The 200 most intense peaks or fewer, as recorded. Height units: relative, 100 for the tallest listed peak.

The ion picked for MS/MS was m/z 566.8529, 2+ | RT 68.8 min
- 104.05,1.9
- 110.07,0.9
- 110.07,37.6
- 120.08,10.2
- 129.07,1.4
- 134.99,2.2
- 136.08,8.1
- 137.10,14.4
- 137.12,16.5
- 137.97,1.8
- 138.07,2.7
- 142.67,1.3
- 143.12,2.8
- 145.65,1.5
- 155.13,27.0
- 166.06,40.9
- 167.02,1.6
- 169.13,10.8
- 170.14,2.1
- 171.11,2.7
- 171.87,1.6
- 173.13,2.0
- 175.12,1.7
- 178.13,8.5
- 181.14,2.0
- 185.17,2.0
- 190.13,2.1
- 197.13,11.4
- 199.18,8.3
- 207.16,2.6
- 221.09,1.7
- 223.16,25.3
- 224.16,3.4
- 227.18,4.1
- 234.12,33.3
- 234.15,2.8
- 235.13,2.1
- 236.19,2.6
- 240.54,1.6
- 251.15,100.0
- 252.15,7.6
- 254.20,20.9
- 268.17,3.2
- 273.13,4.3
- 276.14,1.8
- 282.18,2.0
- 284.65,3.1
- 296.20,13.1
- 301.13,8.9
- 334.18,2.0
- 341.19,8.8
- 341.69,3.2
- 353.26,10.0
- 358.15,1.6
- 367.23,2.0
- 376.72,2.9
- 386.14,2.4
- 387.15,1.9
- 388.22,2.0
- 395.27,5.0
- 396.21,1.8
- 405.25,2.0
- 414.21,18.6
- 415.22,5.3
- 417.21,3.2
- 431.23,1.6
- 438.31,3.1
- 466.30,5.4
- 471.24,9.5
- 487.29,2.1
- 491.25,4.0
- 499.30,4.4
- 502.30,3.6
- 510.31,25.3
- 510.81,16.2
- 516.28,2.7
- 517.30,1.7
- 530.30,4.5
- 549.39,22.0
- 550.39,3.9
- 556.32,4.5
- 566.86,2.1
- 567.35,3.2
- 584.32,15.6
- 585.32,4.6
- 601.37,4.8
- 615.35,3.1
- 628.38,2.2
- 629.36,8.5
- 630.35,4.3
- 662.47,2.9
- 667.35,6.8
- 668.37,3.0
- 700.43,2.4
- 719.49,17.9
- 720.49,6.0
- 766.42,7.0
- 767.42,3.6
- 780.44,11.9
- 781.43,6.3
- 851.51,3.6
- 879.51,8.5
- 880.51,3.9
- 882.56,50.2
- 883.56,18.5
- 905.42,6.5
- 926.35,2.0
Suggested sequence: LHYGLPVVVK(+8)
Reliability: confident, 99%
Modifications: a heavy SILAC label on K10
Elemental formula: C49[13C]6H89N11[15N]2O12
Calculated monoisotopic mass: 1131.6896 Da
Backbone bonds with an ion: 9 of 9
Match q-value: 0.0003
From protein: Catenin beta-1 (CTNNB1, P35222)
Precursor neutral mass: 1131.691 Da
Order not fixed by the main ion series: none
Explained peaks: 155.13: y_1, 254.20: y_2, 353.26: y_3, 549.39: y_5, 662.47: y_6, 719.49: y_7, 882.56: y_8, 510.31: y_9(2+), 251.15: b_2, 414.21: b_3, 471.24: b_4, 584.32: b_5, 341.19: b_6(2+), 780.44: b_7, 879.51: b_8, 137.12: y_1-18, 236.19: y_2-18, 396.21: b_3-18, 223.16: a_2, 556.32: a_5, 143.12: internal GL-28, 169.13: internal PV-28, 171.11: internal GL, 197.13: internal PV, 221.09: internal YG, 268.17: internal GLP, 273.13: internal HY-28, 296.20: internal PVV, 301.13: internal HY, 334.18: internal YGL, 395.27: internal PVVV, 431.23: internal YGLP, 110.07: H immonium, 136.08: Y immonium, 170.14: internal PV-28 M+1, 224.16: a_2 M+1, 252.15: b_2 M+1, 341.69: b_6(2+) M+1, 415.22: b_3 M+1, 510.81: y_9(2+) M+1, 550.39: y_5 M+1, 585.32: b_5 M+1, 720.49: y_7 M+1, 880.51: b_8 M+1, 883.56: y_8 M+1

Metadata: Source organism: Homo sapiens. Experimental condition: strain: SNU-1; material: cells; health: stomach cancer; fraction: fraction 7. Enzyme: trypsin. MS2 spectra: HCD, acquired on Q Exactive.